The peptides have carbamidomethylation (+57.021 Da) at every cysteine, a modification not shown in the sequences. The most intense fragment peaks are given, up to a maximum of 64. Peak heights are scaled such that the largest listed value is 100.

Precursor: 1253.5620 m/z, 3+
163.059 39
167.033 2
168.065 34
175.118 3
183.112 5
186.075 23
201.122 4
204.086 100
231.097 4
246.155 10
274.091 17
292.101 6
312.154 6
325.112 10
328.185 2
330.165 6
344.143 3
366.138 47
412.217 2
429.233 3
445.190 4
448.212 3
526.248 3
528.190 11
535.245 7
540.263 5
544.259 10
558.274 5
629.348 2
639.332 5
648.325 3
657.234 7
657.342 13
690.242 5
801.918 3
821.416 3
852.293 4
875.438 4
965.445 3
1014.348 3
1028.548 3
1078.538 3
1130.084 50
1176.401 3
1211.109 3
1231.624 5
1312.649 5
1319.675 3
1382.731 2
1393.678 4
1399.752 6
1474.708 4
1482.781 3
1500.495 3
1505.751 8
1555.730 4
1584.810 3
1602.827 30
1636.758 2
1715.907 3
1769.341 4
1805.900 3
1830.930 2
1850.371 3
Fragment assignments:
* 175.118 = y1
* 246.155 = y2
* 448.212 = y4
* 535.245 = y5
* 648.325 = y6
* 1399.752 = y13
* 201.122 = b2
* 330.165 = b3
* 429.233 = b4
* 544.259 = b5
* 657.342 = b6
* 1382.731 = y13-NH3
* 183.112 = b2-H2O
* 312.154 = b3-H2O
* 526.248 = b5-H2O
* 639.332 = b6-H2O
* 629.348 = a6
* 168.065 = ox HexNAc-2H2O
* 186.075 = ox HexNAc-H2O
* 204.086 = ox HexNAc
* 366.138 = ox HexHexNAc
* 528.190 = ox Hex2HexNAc
* 821.416 = Y2³⁺
* 875.438 = Y3³⁺
* 1028.548 = Y0²⁺
* 1130.084 = Y1²⁺
* 1231.624 = Y2²⁺
* 1312.649 = Y3²⁺
* 1393.678 = Y4²⁺
* 1474.708 = Y5²⁺
* 231.097 = internal-TE
* 328.185 = internal-VDI
* 344.143 = internal-EVD
* 412.217 = internal-PSVQ
* 445.190 = internal-TEVD
Proposed peptide: VTEVDIPSVQILNLSSDAR with an N-glycan of about 1703 Da, composition not settled
How sure: probable
Neutral mass: 3757.664 Da

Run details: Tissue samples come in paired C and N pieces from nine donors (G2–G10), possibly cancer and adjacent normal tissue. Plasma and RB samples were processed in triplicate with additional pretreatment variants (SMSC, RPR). Digestion was done with trypsin. Fragmentation method: HCD.